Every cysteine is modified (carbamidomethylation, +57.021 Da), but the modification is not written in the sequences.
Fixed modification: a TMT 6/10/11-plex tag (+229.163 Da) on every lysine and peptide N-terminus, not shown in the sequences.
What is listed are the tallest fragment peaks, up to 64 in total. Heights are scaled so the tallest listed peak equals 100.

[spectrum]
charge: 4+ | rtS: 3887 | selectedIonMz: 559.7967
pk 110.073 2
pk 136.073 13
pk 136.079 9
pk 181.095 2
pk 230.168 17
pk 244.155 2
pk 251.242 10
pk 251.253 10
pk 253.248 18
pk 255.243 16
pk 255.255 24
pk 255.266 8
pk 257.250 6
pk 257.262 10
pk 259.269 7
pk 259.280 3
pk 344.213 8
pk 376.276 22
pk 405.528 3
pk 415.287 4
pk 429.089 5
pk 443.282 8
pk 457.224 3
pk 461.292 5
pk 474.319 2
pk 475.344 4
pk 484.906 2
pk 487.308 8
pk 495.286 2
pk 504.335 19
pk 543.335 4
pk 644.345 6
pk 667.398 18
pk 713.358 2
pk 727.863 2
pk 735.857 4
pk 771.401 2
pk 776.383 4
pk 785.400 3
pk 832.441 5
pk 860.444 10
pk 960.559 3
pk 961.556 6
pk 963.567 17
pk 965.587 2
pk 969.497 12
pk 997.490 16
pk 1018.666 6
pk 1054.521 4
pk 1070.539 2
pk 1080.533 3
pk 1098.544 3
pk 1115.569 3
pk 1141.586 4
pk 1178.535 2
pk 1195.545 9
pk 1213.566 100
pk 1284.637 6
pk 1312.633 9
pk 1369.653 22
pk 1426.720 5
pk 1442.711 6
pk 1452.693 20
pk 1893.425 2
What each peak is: y1 376.276, y2 504.335, y3 667.398, b6 997.490, b7 1098.544, b8 1213.566, b9 1312.633, b10 1369.653, b10+++ 457.224, b11++ 735.857, y2-NH3 487.308, y2-NH3++ 244.155, b7-H2O 1080.533, b8-H2O 1195.545, b11-H2O 1452.693, b12-H2O++ 776.383, a6 969.497, a7 1070.539, a9 1284.637, Imm-H 110.073
ID: TRDEEHTDVGTVYQK, 99%
Calculated mass: 2235.1537 Da | Precursor mass error: +1.8 ppm | Bonds covered: 9 of 14 | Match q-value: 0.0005 | Protein: Drebrin 1 (A0A3Q2G3L2) | Protein positions: 87-101 | Species: Cyprinodon variegatus | Precursor neutral mass: 2235.158 Da

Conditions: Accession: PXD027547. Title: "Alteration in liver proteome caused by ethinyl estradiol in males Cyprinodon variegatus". This one is from Cyprinodon variegatus. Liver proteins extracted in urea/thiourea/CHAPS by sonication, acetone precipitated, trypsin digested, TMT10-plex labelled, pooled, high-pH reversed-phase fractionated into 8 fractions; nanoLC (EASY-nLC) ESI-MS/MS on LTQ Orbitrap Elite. Experimental condition: run type: fraction series; material: liver; sex: male; TMT mix: 5 ethinyl estradiol 100 ng/L pools and 5 solvent control (DMSO) pools; time: 7 days exposure. The digesting enzyme was trypsin. Recorded on LTQ Orbitrap Elite.